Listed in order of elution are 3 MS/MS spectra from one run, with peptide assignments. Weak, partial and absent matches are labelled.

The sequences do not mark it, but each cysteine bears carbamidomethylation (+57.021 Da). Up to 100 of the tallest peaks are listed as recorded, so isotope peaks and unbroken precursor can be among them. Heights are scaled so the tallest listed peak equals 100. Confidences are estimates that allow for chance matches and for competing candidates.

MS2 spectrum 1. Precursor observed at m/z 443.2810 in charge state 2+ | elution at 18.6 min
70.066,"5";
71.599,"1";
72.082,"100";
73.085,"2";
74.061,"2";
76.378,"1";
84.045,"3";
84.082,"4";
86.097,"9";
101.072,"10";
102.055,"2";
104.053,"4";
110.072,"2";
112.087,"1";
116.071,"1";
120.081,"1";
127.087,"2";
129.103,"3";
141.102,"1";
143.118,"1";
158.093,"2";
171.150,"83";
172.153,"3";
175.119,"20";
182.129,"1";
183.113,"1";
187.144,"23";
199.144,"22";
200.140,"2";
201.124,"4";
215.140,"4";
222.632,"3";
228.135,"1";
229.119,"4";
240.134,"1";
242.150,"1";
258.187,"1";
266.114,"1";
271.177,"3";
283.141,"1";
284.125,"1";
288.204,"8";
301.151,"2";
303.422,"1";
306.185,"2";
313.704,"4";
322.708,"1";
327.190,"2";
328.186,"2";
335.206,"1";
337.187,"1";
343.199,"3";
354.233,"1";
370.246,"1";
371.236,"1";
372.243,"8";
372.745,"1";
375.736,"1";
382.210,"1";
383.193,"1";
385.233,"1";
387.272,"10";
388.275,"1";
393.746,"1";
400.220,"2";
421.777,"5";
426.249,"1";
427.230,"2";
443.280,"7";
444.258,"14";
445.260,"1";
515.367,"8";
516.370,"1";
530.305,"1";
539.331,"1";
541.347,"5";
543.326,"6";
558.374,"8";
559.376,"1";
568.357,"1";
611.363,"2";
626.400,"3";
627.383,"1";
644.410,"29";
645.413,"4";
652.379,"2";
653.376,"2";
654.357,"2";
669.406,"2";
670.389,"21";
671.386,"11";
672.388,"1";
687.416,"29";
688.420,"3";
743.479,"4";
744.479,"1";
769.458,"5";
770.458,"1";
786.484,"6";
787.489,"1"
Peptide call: VVEVLK(carb)R
Confidence: 70%
Other possibilities: VVEVK(carb)LR, probability 10%; anything else, probability 20%
Peak labels (top candidate): 72.082 imm. V, 171.150 a2, 687.416 y5, 199.144 b2, 670.389 y5-NH3, 175.119 y1, 671.386 y5-NH3 isotope, 86.097 imm. L/I, 558.374 y4, 443.280 parent++, 786.484 y6, 541.347 y4-NH3, 769.458 y6-NH3, 201.124 internal VE-CO, 229.119 internal VE, 271.177 y4-NH3++, 84.045 imm. E-H2O, 172.153 a2 isotope, 688.420 y5 isotope, 102.055 imm. E, 669.406 y5-H2O, 158.093 y1-NH3, 328.186 b3, 73.085 imm. V isotope, 393.746 y6++, 385.233 y6-NH3++, 787.489 y6 isotope, 112.087 imm. R-NH3, 770.458 y6-NH3 isotope, 672.388 y5-NH3 2nd isotope, 559.376 y4 isotope, 335.206 y5-H2O++

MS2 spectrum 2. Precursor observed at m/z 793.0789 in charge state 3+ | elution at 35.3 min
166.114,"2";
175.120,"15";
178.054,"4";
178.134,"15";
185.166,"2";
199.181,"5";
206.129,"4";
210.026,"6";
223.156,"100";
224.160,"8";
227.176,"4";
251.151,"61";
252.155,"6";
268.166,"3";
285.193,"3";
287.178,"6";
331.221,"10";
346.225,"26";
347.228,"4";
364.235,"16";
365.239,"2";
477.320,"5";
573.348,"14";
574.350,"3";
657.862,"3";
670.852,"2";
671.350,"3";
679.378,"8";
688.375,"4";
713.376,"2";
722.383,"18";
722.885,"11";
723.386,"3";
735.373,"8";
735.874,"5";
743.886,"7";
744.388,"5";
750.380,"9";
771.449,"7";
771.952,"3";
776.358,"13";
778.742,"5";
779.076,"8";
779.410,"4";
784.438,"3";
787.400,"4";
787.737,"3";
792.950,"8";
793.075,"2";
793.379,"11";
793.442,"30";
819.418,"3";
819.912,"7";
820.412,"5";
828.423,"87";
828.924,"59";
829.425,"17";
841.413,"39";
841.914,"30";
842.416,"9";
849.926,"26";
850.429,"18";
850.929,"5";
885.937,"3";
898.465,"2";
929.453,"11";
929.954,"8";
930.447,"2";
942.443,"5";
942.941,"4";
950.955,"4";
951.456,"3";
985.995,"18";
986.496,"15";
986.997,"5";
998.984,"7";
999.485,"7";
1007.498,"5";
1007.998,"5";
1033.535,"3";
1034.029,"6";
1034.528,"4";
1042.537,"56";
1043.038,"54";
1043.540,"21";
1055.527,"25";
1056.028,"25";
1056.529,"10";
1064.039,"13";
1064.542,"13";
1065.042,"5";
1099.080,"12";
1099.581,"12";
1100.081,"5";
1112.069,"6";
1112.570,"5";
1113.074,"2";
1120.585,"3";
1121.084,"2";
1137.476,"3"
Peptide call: HIILSDPDEQK(carb)QLEDIERR
Confidence: 75%
Other possibilities: anything else, probability 25%
Peak labels: 223.156 a2, 251.151 b2, 841.413 y13-NH3++, 841.914 y13-NH3++ isotope, 849.926 y13++, 346.225 b3-H2O, 1055.527 y17-NH3++, 1056.028 y17-NH3++ isotope, 850.429 y13++ isotope, 364.235 b3, 175.120 y1, 573.348 y4, 1064.039 y17++, 1064.542 y17++ isotope, 1056.529 y17-NH3++ 2nd isotope, 331.221 y2, 842.416 y13-NH3++ 2nd isotope, 679.378 b6, 224.160 a2 isotope, 735.373 y11-NH3++, 998.984 y16-NH3++, 743.886 y11++, 999.485 y16-NH3++ isotope, 1112.069 y18-NH3++, 287.178 y4++, 252.155 b2 isotope, 1065.042 y17++ 2nd isotope, 942.443 y15-NH3++, 477.320 b4, 1007.498 y16++, 1112.570 y18-NH3++ isotope, 735.874 y11-NH3++ isotope, 744.388 y11++ isotope, 199.181 internal II-CO, 1007.998 y16++ isotope, 850.929 y13++ 2nd isotope, 227.176 internal II, 950.955 y15++, 787.400 parent-NH3+++, 688.375 y5, 942.941 y15-NH3++ isotope, 347.228 b3-H2O isotope, 787.737 parent-NH3+++ isotope, 574.350 y4 isotope, 951.456 y15++ isotope, 671.350 y5-NH3, 1120.585 y18++, 166.114 y2++, 365.239 b3 isotope, 1121.084 y18++ isotope, 670.852 y10-NH3++, 1113.074 y18-NH3++ 2nd isotope, 793.075 parent+++

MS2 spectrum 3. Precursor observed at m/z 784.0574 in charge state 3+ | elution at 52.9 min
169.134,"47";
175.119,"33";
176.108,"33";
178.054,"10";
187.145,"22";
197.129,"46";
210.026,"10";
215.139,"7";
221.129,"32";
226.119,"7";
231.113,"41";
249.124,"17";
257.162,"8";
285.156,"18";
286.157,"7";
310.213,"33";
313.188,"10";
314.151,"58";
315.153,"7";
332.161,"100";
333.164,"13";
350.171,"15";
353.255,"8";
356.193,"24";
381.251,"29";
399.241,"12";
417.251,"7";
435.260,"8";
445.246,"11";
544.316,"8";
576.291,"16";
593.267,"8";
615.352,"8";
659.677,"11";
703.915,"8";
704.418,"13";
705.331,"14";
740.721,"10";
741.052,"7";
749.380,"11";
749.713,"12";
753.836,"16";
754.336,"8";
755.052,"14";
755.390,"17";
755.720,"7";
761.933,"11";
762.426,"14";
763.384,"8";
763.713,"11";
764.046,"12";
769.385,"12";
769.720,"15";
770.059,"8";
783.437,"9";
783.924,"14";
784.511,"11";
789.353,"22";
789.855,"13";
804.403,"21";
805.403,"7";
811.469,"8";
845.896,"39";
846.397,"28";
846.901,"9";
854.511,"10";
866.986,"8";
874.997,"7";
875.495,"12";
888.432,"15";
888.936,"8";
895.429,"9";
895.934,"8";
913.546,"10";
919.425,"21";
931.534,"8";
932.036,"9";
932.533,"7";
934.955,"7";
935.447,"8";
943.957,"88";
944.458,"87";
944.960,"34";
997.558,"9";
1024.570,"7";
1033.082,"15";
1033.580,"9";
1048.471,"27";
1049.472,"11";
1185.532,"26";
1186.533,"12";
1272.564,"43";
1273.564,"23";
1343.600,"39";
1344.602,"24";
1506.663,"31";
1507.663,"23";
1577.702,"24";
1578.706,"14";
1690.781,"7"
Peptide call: FTTIPVLAYASHEDVETWNR isolated at M+1
Confidence: 99%
Molecular formula: C107H157N27O33
Source protein: Response regulatory domain-containing protein (NITINOP_1919, A0A0S4KWT7)
Peak labels: 332.161 b3-H2O, 943.957 y16++, 944.458 y16++ isotope, 169.134 internal PV-CO, 197.129 internal PV, 1272.564 y10, 231.113 b2-H2O, 1343.600 y11, 845.896 y14++, 944.960 y16++ 2nd isotope, 175.119 y1, 310.213 internal IPV, 221.129 a2, 1506.663 y12, 381.251 internal PVLA, 846.397 y14++ isotope, 1048.471 y8, 1185.532 y9, 1344.602 y11 isotope, 1577.702 y13, 1273.564 y10 isotope, 1507.663 y12 isotope, 789.353 y13++, 187.145 internal TI-CO, 804.403 y6, 919.425 y7, 249.124 b2, 753.836 y12++, 576.291 y4, 350.171 b3, 1578.706 y13 isotope, 705.331 y5, 333.164 b3-H2O isotope, 789.855 y13++ isotope, 1186.533 y9 isotope, 1049.472 y8 isotope, 445.246 b4-H2O, 895.429 y15++, 846.901 y14++ 2nd isotope, 593.267 y9++, 895.934 y15++ isotope, 544.316 internal PVLAY, 615.352 internal PVLAYA, 754.336 y12++ isotope, 215.139 internal TI, 805.403 y6 isotope, 934.955 y16-H2O++, 1690.781 y14

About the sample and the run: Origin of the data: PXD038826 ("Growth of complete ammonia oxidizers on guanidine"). The sample was obtained from Candidatus Nitrospira inopinata. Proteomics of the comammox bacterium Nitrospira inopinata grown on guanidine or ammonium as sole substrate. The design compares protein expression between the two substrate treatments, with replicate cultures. Peptides were produced with trypsin as the protease. Measured on Q Exactive HF (HCD).